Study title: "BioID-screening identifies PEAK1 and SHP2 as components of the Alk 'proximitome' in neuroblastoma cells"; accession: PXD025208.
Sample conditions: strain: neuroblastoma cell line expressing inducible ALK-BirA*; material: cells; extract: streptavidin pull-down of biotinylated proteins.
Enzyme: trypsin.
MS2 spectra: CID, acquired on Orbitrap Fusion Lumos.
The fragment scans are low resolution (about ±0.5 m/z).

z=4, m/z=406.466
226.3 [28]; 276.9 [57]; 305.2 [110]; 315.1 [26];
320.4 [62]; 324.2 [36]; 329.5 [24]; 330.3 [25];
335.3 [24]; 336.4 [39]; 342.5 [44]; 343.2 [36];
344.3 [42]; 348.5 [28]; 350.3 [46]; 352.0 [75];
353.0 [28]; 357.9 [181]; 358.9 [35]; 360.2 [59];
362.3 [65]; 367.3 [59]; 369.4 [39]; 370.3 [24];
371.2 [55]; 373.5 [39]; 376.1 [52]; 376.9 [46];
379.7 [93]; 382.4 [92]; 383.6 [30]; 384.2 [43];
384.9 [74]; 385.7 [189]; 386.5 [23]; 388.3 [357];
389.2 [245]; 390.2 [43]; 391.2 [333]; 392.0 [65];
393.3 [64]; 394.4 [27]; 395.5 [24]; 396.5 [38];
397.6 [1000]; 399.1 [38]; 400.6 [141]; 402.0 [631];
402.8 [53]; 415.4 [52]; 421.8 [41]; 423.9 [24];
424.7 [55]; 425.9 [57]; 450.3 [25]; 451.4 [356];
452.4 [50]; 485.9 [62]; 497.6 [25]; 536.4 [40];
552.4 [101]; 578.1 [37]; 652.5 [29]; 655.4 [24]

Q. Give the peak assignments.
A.
451.4 y(1) +K[+304.2071]
552.4 y(2) +T
391.2 y(4)(2+) +QT
357.9 b(6)(3+)
382.4 y(4)-H2O(2+)
402.0 parent-H2O(4+)
452.4 y(1) iso1

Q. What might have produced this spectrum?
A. [+304.2071]-C[+45.9877]NHHQTTK[+304.2071]
Certainty: 0.90

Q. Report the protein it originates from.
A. Transmembrane protein 201 (TMEM201, Q5SNT2), residues 124 to 131.

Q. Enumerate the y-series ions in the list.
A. y1, y2 and y4.

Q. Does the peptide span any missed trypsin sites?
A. Zero missed sites.

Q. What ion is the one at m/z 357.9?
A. The annotation at m/z 357.9 is b(6)(3+), which stands for the first 6 residues (CNHHQT), charge 3+.